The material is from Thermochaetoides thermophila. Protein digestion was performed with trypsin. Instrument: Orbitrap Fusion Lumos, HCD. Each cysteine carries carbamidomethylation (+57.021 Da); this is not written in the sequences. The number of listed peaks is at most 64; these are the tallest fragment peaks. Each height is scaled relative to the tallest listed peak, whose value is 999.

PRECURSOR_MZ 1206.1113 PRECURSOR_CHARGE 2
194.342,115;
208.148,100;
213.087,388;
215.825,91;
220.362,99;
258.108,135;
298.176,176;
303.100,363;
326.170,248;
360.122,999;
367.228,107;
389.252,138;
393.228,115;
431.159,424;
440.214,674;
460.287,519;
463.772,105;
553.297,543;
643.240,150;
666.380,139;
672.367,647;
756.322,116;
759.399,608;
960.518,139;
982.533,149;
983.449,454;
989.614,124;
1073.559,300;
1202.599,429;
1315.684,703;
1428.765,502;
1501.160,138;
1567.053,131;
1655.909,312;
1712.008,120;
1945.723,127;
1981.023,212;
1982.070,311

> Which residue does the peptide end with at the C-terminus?
Arginine (R).

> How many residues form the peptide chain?
A total of 22 residues.

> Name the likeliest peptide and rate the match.
1. (+42.01)-MEGAPDINIILENSLSPDATLR 99%

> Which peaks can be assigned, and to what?
213.087: internal PD
258.108: internal EGA
298.176: internal LSP
303.100: b2
326.170: internal PDI
360.122: b3
389.252: y3
431.159: b4
440.214: internal PDIN
460.287: y4
553.297: internal PDINI
643.240: b6
666.380: internal PDINII
672.367: y6
756.322: b7
759.399: y7
983.449: b9
1073.559: y10
1202.599: y11
1315.684: y12
1428.765: y13
1655.909: y15